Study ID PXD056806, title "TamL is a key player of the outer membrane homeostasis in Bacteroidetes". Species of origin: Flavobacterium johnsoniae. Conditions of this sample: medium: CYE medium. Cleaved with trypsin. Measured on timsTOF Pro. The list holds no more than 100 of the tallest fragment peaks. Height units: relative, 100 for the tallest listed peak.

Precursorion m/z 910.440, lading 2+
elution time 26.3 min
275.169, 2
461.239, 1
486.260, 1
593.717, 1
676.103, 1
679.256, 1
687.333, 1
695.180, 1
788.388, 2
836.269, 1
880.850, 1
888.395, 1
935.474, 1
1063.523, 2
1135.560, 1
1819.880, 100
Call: IKEDAEAQFAQQADQK
Match confidence: 90%
Alternative assignments: nothing close
Elemental formula: C77H122N22O29; Explained intensity: 8%; Backbone bonds with an ion: 6 of 15; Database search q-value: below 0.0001; Measured neutral mass: 1818.865 Da; Residues the ladder does not order: I1-D4, A5-A7, A10-Q12, A13-D14, Q15-K16
Annotated peaks:
- 275.169: y2
- 461.239: y4
- 788.388: y7
- 935.474: y8
- 1063.523: y9
- 486.260: b4